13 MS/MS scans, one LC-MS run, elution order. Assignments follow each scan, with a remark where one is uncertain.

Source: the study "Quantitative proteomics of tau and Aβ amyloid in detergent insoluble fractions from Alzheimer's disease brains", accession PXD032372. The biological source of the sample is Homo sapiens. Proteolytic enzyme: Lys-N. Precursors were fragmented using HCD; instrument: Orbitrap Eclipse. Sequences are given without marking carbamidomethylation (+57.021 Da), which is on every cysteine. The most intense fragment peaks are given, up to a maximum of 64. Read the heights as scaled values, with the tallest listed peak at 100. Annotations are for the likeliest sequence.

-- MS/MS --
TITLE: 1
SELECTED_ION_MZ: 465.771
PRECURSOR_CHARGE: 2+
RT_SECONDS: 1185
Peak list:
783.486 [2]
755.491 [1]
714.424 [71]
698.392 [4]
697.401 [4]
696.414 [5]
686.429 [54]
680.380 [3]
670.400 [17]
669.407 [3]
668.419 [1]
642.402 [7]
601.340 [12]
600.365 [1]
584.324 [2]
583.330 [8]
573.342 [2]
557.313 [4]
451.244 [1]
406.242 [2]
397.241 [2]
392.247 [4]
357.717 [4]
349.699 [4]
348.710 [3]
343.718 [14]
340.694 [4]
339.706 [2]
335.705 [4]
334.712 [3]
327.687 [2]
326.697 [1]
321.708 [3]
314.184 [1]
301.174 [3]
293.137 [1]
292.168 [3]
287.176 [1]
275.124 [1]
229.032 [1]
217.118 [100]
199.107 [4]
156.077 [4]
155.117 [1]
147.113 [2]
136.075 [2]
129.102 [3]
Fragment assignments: 217.12: y(2) +PT | 601.34: b(5) | 301.17: b(5)++ | 714.42: b(6) +I | 357.72: b(6)++ | 406.24: b(7)++ +P | 199.11: y(2)-H2O | 583.33: b(5)-H2O | 292.17: b(5)-H2O++ | 696.41: b(6)-H2O | 697.40: b(6)-NH3 | 348.71: b(6)-H2O++ | 397.24: b(7)-H2O++ | 573.34: a(5) | 686.43: a(6)
Proposed peptides:
* KRNTTIPT - 0.90
Mods: none; Matched intensity: 72%; Backbone bonds with an ion: 3 of 7

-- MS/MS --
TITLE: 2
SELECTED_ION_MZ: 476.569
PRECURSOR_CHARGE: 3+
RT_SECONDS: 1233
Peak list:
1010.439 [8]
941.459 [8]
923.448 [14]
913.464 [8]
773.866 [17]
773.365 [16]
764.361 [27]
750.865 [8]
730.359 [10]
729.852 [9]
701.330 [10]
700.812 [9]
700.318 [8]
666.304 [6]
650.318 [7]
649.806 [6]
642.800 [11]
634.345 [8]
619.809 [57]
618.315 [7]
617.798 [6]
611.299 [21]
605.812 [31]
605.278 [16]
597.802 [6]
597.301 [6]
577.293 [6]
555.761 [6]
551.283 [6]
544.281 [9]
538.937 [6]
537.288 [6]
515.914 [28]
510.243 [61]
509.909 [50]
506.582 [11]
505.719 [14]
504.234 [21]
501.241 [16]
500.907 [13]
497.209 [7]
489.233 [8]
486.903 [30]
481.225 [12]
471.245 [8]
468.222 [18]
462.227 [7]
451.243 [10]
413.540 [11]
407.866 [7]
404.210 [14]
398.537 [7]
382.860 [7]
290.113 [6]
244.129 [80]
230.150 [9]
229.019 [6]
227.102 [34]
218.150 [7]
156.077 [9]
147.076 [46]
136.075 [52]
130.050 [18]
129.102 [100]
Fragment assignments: 218.15: y(2) +KA | 489.23: y(9)++ | 451.24: b(4) | 1010.44: b(9) | 505.72: b(9)++ | 913.46: y(9)-CH4SO | 497.21: b(9)-NH3++
Proposed peptides:
* KANHPM[Oxidation]DAEVTKA - 0.90
Mods: oxidation on M6; Matched intensity: 6%; Backbone bonds with an ion: 3 of 12; Organism: Homo sapiens

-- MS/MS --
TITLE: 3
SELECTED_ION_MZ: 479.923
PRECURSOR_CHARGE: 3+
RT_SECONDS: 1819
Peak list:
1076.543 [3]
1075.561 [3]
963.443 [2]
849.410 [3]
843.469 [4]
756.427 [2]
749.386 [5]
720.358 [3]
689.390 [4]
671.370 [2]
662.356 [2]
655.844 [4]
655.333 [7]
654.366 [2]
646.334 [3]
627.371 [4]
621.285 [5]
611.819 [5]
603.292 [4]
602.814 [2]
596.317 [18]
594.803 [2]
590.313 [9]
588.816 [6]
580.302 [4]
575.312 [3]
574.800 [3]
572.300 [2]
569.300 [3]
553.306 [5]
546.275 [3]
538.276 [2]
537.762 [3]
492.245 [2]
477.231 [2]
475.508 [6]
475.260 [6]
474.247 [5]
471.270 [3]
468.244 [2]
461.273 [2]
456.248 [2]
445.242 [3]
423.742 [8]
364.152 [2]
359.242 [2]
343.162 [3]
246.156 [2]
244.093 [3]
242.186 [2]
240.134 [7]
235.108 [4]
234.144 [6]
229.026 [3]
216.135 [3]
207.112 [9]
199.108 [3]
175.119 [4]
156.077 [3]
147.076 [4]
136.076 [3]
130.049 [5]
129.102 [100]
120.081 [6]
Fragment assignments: 234.14: y(2) +KS | 461.27: y(4) +NL | 590.31: y(5) +E | 689.39: y(6) +V | 1075.56: y(9) +EEK | 538.28: y(9)++ | 611.82: y(10)++ +F | 655.33: y(11)++ +S | 216.14: b(2) +KS | 492.25: b(4) +FE | 621.29: b(5) +E | 749.39: b(6) +K | 546.28: b(9)++ +VEN | 602.81: b(10)++ +L | 572.30: y(5)-H2O | 671.37: y(6)-H2O | 646.33: y(11)-H2O++ | 199.11: b(2)-NH3 | 537.76: b(9)-NH3++ | 474.25: precursor-NH3+++ | 343.16: VEN internal | 364.15: SFE internal | 456.25: VENL internal | 120.08: immonium F
Proposed peptides:
* KSFEEKVENLKS - 0.99
Mods: none; Matched intensity: 25%; Backbone bonds with an ion: 10 of 11; Organism: Homo sapiens

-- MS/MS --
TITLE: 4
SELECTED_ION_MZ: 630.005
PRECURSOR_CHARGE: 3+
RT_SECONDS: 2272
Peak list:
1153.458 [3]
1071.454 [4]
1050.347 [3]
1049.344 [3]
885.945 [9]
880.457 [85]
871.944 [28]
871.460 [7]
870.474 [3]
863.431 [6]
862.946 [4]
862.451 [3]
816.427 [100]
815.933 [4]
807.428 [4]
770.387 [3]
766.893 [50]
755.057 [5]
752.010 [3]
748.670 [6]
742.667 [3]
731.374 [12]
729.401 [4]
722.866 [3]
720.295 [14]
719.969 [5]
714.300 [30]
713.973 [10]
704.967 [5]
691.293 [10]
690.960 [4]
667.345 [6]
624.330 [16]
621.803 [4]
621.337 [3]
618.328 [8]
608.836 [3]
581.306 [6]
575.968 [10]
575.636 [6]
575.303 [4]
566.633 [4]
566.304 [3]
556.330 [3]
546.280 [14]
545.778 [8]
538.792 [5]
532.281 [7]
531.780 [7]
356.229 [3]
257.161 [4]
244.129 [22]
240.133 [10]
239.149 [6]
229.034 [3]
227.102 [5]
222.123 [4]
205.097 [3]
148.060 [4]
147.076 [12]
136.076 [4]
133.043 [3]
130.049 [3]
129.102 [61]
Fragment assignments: 148.06: y(1) +E | 538.79: y(9)++ | 667.35: y(11)++ +QE | 731.37: y(12)++ +Q | 766.89: y(13)++ +A | 816.43: y(14)++ +V | 880.46: y(15)++ +Q | 257.16: b(2) +KQ | 356.23: b(3) +V | 130.05: y(1)-H2O | 722.87: y(12)-NH3++ | 807.43: y(14)-H2O++ | 871.94: y(15)-NH3++ | 239.15: b(2)-H2O | 240.13: b(2)-NH3 | 624.33: precursor-NH3+++
Proposed peptides:
* KQVAQQEAERARFVVE - 0.90
Mods: none; Matched intensity: 49%; Backbone bonds with an ion: 7 of 15; Organism: Homo sapiens

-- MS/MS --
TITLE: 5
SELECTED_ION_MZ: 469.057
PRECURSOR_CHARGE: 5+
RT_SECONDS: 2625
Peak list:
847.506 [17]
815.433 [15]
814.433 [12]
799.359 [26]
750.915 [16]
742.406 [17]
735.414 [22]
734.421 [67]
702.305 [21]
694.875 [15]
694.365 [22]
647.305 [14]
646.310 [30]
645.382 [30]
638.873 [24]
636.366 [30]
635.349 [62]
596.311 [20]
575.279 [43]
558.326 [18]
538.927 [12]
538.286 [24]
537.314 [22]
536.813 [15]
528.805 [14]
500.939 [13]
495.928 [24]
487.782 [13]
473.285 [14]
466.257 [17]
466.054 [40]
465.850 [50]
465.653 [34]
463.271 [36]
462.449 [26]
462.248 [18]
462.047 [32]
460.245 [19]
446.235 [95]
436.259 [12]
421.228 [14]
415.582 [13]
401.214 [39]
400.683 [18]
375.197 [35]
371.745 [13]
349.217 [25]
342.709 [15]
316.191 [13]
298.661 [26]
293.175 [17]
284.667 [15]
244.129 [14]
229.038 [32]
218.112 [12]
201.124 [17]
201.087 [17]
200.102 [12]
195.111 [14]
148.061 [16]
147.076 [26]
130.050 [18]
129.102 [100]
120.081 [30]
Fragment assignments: 148.06: y(1) +E | 375.20: y(3) +AR | 446.24: y(4) +A | 575.28: y(5) +E | 646.31: y(6) +A | 694.37: y(13)++ | 750.92: y(14)++ +L | 500.94: y(14)+++ | 815.43: y(15)++ +E | 421.23: b(7)++ | 130.05: y(1)-H2O | 742.41: y(14)-NH3++ | 596.31: b(5)-NH3 | 298.66: b(5)-NH3++ | 465.65: precursor-NH3^5 | 465.85: precursor-NH3^5 isotope | 466.05: precursor-NH3^5 2nd isotope | 466.26: precursor-NH3^5 3rd isotope
Proposed peptides:
* KRQAEVELASRVKAEAEAARE - 0.90
Mods: none; Matched intensity: 33%; Backbone bonds with an ion: 8 of 20; Organism: Homo sapiens

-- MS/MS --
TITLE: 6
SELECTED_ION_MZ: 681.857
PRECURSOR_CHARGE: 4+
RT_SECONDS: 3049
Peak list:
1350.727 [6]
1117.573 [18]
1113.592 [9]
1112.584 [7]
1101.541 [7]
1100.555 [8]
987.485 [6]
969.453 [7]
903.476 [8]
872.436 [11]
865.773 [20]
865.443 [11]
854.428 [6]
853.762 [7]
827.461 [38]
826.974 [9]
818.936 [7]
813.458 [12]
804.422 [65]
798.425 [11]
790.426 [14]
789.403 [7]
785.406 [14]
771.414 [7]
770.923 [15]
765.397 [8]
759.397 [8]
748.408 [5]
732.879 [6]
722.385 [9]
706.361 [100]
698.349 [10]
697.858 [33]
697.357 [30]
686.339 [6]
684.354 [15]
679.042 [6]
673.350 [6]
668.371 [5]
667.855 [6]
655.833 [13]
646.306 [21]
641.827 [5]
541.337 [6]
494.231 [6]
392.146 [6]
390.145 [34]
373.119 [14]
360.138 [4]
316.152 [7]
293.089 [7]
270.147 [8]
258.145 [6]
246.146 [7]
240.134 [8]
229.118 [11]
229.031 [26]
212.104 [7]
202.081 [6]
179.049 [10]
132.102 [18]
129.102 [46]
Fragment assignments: 132.10: y(1) +L | 246.15: y(2) +N | 1117.57: y(10) | 789.40: y(23)+++ | 258.15: b(2) +KE | 646.31: b(6) | 655.83: b(13)++ | 706.36: b(14)++ +T | 804.42: b(16)++ +PV | 903.48: b(18)++ +PT | 679.04: b(20)+++ +KT | 229.12: y(2)-NH3 | 316.15: y(3)-NH3 | 1100.56: y(10)-NH3 | 748.41: y(14)-H2O++ | 240.13: b(2)-H2O | 697.36: b(14)-H2O++ | 697.86: b(14)-NH3++ | 202.08: SN internal | 360.14: ETE internal | 686.34: PTKTEE internal
Proposed peptides:
* KETESAPGSPRAVTPVPTKTEEVSNL - 0.90
Mods: none; Matched intensity: 45%; Backbone bonds with an ion: 10 of 25; Organism: Homo sapiens

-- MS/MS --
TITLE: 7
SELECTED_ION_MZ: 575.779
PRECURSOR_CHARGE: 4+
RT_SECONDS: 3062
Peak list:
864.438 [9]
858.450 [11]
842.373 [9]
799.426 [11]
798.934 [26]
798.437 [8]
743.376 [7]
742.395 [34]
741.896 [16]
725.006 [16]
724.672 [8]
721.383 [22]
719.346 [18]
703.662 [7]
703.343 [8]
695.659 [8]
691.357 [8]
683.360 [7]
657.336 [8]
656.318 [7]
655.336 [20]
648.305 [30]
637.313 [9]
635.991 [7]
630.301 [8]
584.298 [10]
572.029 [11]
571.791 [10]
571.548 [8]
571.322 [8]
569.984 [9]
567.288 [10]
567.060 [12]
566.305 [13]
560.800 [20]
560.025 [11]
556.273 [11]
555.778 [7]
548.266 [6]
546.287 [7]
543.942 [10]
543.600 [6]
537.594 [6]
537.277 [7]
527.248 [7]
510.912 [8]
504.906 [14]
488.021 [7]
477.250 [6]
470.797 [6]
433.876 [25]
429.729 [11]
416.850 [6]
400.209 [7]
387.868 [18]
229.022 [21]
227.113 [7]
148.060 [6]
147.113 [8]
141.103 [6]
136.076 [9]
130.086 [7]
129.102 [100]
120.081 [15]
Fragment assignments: 147.11: y(1) +K | 721.38: y(6) | 858.45: y(7) +H | 429.73: y(7)++ | 695.66: y(18)+++ | 724.67: y(19)+++ +S | 566.31: b(5) | 556.27: b(10)++ | 656.32: b(12)++ +AE | 527.25: b(14)+++ +MH | 129.10: y(1)-H2O | 130.09: y(1)-NH3 | 120.08: immonium F | 725.01: y(19)+++ isotope
Proposed peptides:
* KSHRGM[Oxidation]TPAEAEMHFLENAK - 0.45
* KSHRGMTPAEAEM[Oxidation]HFLENAK - 0.45
Organism: Homo sapiens

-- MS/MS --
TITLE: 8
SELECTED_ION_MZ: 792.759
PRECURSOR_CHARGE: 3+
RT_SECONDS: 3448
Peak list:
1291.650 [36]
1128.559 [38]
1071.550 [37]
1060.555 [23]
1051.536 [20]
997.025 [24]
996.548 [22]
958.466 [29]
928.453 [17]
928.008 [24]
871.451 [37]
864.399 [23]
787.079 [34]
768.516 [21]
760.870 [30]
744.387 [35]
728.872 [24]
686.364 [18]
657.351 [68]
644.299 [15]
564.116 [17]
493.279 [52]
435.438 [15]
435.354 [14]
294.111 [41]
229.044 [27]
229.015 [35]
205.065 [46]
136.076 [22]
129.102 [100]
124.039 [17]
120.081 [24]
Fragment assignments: 686.36: y(12)++ | 871.45: y(15)++ +EQL | 928.01: y(16)++ +I | 996.55: y(17)++ +H | 1060.56: y(18)++ +Q | 1051.54: y(18)-H2O++ | 120.08: b(2)-H2O++ | 787.08: precursor-NH3+++
Proposed peptides:
* KQQHIEQLLAERDLERAEVA - 0.90
Mods: none; Matched intensity: 20%; Backbone bonds with an ion: 5 of 19

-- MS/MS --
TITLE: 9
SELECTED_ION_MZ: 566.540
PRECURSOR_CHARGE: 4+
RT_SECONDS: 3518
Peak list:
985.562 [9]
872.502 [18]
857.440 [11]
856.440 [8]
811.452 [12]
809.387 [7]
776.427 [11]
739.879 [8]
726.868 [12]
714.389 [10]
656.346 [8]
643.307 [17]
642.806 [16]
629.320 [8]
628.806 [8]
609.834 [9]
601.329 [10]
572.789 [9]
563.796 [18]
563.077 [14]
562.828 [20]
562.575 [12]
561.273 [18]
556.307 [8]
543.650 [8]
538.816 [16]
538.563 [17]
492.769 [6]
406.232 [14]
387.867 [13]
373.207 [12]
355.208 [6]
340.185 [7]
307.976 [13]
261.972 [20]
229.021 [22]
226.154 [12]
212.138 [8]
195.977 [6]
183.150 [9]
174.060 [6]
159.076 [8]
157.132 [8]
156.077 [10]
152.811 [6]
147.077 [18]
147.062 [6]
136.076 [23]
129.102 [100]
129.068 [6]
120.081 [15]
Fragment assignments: 373.21: y(3) +PKE | 601.33: y(5) +EV | 714.39: y(6) +L | 811.45: y(7) +P | 406.23: y(7)++ | 561.27: b(10)++ | 642.81: b(11)++ +Y | 120.08: immonium F | 136.08: immonium Y | 643.31: b(11)++ isotope
Proposed peptides:
* KSNCKPSTFAYPAPLEVPKE - 0.90
Mods: only the fixed ones; Matched intensity: 22%; Backbone bonds with an ion: 6 of 19; Organism: Homo sapiens

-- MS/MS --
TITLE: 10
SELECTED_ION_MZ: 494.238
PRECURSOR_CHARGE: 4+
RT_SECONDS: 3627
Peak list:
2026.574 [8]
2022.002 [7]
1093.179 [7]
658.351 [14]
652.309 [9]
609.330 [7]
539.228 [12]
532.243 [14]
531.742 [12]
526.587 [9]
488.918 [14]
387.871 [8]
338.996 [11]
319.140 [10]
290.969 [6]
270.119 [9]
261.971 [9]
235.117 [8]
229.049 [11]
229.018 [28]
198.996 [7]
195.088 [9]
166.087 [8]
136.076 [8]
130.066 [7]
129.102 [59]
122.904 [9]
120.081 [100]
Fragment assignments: 319.14: y(2) +HY | 539.23: y(4) +YG | 270.12: y(4)++ | 652.31: y(5) +I | 531.74: b(9)++ | 120.08: immonium F | 136.08: immonium Y | 532.24: b(9)++ isotope
Proposed peptides:
* KTKPSDEEM[Oxidation]LFIYGHY - 0.90
Mods: oxidation on M9; Matched intensity: 41%; Backbone bonds with an ion: 4 of 15; Organism: Homo sapiens

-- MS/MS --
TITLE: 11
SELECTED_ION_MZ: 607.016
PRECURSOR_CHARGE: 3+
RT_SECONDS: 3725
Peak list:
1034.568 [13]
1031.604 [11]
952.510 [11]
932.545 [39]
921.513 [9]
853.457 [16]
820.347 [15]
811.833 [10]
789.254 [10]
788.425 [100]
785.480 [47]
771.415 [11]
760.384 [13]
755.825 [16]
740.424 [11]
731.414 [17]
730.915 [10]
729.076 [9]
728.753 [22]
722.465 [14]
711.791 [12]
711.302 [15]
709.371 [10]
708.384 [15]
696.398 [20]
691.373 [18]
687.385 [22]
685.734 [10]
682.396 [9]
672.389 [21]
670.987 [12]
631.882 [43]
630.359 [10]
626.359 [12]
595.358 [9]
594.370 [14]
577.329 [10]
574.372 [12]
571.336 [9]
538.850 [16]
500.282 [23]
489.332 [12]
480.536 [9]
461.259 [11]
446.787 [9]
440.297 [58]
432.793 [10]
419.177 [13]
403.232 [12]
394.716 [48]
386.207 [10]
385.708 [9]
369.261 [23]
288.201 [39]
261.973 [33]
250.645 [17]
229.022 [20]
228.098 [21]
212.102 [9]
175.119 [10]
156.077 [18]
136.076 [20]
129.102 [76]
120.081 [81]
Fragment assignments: 577.33: y(6) | 691.37: y(7) +N | 788.43: y(8) +P | 394.72: y(8)++ | 1034.57: y(10) +FV | 571.34: b(5) | 672.39: b(6) +T | 785.48: b(7) +I | 932.55: b(8) +F | 1031.60: b(9) +V | 385.71: y(8)-H2O++ | 386.21: y(8)-NH3++ | 626.36: PNTGKK internal | 120.08: immonium F
Proposed peptides:
* KLTLDTIFVPNTGKKSG - 0.90
Mods: none; Matched intensity: 33%; Backbone bonds with an ion: 7 of 16; Organism: Homo sapiens

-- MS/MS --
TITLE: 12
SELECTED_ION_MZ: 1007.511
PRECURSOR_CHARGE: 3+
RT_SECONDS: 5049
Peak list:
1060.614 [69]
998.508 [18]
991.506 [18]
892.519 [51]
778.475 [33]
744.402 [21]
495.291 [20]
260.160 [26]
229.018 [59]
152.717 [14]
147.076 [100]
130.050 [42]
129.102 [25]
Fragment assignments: 147.08: y(1) +Q | 260.16: y(2) +L | 778.48: b(7) | 892.52: b(8) +N | 495.29: b(9)++ +P | 1060.61: b(10) +A | 744.40: b(15)++ | 130.05: y(1)-NH3
Proposed peptides:
* KPTPIQLNPAPDGSAVNGTSSAETNLEALQ - 0.60

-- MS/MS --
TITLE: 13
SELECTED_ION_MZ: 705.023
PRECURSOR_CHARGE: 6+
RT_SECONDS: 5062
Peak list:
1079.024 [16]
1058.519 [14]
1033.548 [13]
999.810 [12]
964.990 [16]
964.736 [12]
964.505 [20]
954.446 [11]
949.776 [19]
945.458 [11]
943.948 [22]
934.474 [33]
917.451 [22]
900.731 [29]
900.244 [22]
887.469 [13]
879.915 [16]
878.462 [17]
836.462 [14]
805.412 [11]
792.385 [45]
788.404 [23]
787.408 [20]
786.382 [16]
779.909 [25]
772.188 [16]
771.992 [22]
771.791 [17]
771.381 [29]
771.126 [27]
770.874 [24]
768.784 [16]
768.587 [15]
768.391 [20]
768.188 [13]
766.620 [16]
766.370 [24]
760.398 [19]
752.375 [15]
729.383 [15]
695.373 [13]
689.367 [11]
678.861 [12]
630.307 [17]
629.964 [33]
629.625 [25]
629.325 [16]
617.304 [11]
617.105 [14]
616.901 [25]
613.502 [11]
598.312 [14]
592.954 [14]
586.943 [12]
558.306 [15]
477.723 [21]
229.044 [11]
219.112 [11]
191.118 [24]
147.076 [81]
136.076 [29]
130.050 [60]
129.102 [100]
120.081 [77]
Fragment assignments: 147.08: y(1) +Q | 787.41: y(7) | 934.47: y(8) +F | 1033.55: y(9) +V | 878.46: y(15)++ | 558.31: b(5) | 695.37: b(6) +H | 752.38: b(7) +G | 954.45: b(9) +SD | 477.72: b(9)++ | 598.31: b(11)++ +LK | 879.92: b(16)++ | 586.94: b(16)+++ | 943.95: b(17)++ +Q | 629.63: b(17)+++ | 786.38: b(21)+++ | 130.05: y(1)-NH3 | 917.45: y(8)-NH3 | 629.33: y(11)-H2O++ | 805.41: y(14)-H2O++ | 120.08: immonium F | 629.96: b(17)+++ isotope
Proposed peptides:
* KACVVHGSDLKDMTSEQLDEILKNHTEIVFARTSPQQ - 0.90
Mods: only the fixed ones; Matched intensity: 40%; Backbone bonds with an ion: 13 of 36; Organism: Homo sapiens